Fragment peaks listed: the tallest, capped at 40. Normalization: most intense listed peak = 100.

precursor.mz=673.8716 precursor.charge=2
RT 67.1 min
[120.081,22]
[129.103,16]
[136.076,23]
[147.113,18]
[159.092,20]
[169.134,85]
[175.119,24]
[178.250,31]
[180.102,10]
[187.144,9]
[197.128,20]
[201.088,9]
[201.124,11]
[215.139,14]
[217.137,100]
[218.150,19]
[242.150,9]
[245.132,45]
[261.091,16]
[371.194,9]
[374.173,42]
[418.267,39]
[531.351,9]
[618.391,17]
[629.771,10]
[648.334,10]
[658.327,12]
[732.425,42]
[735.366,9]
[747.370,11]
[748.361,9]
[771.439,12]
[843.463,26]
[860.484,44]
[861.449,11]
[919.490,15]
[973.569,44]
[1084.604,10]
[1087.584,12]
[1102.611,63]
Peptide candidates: {"LMELQNSISLAK": 0.99}
Theoretical neutral mass: 1345.7275 Da | Precursor mass error: +0.8 ppm
Fragment matches: {"a2": 217.137, "y10": 1102.611, "b2": 245.132, "y8": 860.484, "y9": 973.569, "b3": 374.173, "y7": 732.425, "y4": 418.267, "y8-NH3": 843.463, "y2": 218.150, "y1": 147.113, "y1-H2O": 129.103, "internal ME": 261.091, "y2-NH3": 201.124, "y10-H2O": 1084.604, "y5": 531.351, "internal LQ": 242.150, "internal ELQ": 371.194}

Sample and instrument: The sample was prepared from Moorella thermoacetica ATCC 39073. Sample details: strain: ATCC 39073. Digestion was done with trypsin. Measured on Orbitrap Fusion Lumos (HCD).